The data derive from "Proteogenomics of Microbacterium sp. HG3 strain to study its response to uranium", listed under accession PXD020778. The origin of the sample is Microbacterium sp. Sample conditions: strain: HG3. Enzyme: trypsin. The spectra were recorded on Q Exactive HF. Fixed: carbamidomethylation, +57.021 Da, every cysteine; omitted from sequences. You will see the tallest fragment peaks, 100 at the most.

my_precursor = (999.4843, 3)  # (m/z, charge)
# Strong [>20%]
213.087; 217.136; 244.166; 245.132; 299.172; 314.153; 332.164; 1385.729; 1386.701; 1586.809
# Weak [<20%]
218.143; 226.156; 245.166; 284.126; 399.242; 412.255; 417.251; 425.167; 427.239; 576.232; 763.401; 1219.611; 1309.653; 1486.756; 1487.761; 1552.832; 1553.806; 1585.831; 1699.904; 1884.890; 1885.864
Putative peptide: IMSLPDPDPGEEYPHVNTQIFGTVDPK
How sure: 0.60
Explained peaks: 213.09 -> int(PD); 217.14 -> a2; 226.16 -> y2-18; 244.17 -> y2; 245.13 -> b2; 284.13 -> int(PGE); 314.15 -> b3-18; 332.16 -> b3; 425.17 -> int(PDPD); 427.24 -> b4-18; 576.23 -> int(PGEEY); 763.40 -> y7